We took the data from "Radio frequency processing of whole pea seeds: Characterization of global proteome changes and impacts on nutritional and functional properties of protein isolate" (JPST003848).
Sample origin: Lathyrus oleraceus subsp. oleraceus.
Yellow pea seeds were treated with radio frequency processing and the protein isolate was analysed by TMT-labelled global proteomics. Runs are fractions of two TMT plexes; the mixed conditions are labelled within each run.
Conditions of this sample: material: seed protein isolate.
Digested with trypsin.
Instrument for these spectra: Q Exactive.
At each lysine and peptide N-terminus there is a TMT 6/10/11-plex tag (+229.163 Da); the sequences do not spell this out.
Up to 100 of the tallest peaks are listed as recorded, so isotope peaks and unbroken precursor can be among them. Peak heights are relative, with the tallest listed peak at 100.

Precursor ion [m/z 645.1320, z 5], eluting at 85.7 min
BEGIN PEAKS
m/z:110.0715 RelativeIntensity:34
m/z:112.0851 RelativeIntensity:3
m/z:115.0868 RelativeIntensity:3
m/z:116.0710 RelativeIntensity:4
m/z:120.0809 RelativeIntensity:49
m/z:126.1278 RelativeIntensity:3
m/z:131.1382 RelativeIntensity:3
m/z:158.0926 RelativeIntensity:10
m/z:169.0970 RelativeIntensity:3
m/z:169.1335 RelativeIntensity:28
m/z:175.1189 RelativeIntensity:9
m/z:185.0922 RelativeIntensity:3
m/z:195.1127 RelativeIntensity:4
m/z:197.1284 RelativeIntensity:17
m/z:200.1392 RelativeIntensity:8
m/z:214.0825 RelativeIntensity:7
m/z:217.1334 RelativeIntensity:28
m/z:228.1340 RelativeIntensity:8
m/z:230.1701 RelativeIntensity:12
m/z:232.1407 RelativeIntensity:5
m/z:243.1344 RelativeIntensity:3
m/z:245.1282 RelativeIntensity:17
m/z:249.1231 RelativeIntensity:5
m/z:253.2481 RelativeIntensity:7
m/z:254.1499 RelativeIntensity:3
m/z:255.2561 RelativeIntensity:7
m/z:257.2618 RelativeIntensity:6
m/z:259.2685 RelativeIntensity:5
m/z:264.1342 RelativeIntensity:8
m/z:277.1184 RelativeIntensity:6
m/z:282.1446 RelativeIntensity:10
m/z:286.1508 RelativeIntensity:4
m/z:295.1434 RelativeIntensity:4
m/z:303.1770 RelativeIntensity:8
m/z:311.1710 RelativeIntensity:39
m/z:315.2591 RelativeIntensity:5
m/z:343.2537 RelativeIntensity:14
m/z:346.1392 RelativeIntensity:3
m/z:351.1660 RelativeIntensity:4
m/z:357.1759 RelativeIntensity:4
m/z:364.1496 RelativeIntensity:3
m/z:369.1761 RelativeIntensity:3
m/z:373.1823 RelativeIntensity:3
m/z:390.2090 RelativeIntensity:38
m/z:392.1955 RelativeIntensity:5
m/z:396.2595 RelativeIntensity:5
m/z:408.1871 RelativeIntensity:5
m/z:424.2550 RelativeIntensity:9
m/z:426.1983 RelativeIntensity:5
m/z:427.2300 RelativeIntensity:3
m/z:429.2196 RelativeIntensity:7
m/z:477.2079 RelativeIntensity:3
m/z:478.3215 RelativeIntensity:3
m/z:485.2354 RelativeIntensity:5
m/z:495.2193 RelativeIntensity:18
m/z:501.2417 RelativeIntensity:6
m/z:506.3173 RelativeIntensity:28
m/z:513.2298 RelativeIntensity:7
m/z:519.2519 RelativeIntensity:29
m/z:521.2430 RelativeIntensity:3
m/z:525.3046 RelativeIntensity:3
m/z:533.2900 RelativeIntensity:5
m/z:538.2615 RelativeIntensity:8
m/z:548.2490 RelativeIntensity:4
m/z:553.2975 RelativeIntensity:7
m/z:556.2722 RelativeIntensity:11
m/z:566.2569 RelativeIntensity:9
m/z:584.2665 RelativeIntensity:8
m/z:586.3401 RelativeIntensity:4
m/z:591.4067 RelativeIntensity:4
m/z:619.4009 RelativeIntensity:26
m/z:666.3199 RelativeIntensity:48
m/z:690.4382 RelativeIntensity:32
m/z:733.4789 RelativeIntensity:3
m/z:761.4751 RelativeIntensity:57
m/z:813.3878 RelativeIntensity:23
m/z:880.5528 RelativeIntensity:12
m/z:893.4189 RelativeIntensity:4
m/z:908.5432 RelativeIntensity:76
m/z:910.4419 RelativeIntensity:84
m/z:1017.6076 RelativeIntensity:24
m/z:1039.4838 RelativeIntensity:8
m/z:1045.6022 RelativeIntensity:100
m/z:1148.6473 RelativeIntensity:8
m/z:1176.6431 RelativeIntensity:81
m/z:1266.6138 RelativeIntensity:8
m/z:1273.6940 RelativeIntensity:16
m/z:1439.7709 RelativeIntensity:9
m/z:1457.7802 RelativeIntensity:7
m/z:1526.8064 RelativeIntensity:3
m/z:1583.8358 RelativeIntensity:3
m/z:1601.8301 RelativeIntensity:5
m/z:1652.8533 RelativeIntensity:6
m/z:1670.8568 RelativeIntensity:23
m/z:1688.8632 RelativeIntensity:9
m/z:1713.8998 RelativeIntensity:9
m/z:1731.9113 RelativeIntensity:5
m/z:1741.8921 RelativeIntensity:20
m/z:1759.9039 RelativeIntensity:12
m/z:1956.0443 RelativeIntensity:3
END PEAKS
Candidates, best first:
1. LYIAAFHMPPSSGSAPVNLEPFFESAGR (99%)
PTMs: only the fixed ones; Theoretical neutral mass: 3220.6218 Da; Precursor error: +0.5 ppm; Explained intensity: 88%; Protein: p54 protein (p54, O49927); Taxon: Pisum sativum
Identified fragments:
110.0715	imm H
120.0809	imm F
126.1278	reporter ion
131.1382	reporter ion
158.0926	y1-NH3
169.0970	int(AP)
169.1335	int(PV-CO)
175.1189	y1
185.0922	int(PS)
195.1127	int(PP)
197.1284	int(PV)
200.1392	int(NL-CO)
217.1334	int(PF-CO)
228.1340	int(NL)
230.1701	whole tag
232.1407	y2
243.1344	int(LE)
245.1282	int(PF)
249.1231	int(FE-CO)
264.1342	int(PPS-H2O)
277.1184	int(FE)
282.1446	int(PPS)
286.1508	y3-NH3
295.1434	int(FF)
303.1770	y3
311.1710	int(PVN)
315.2591	a1
343.2537	b1
346.1392	int(FES-H2O)
357.1759	int(NLE)
364.1496	int(FES)
369.1761	int(PPSS)
373.1823	y4-NH3
390.2090	y4
392.1955	int(PFF)
424.2550	int(PVNL)
426.1983	int(PPSSG)
478.3215	a2
501.2417	y5-H2O
506.3173	b2
513.2298	int(FHMP)
519.2519	y5
521.2430	int(EPFF)
553.2975	int(PVNLE)
591.4067	a3
619.4009	b3
666.3199	y6
690.4382	b4
733.4789	a5
761.4751	b5
813.3878	y7
880.5528	a6
893.4189	y8-NH3
908.5432	b6
910.4419	y8
1017.6076	a7
1039.4838	y9
1045.6022	b7
1148.6473	a8
1176.6431	b8
1266.6138	y11
1273.6940	b9
1439.7709	b11-H2O
1457.7802	b11
1526.8064	b12-H2O
1583.8358	b13-H2O
1601.8301	b13
1670.8568	b14-H2O
1688.8632	b14
1731.9113	a15
1741.8921	b15-H2O
1759.9039	b15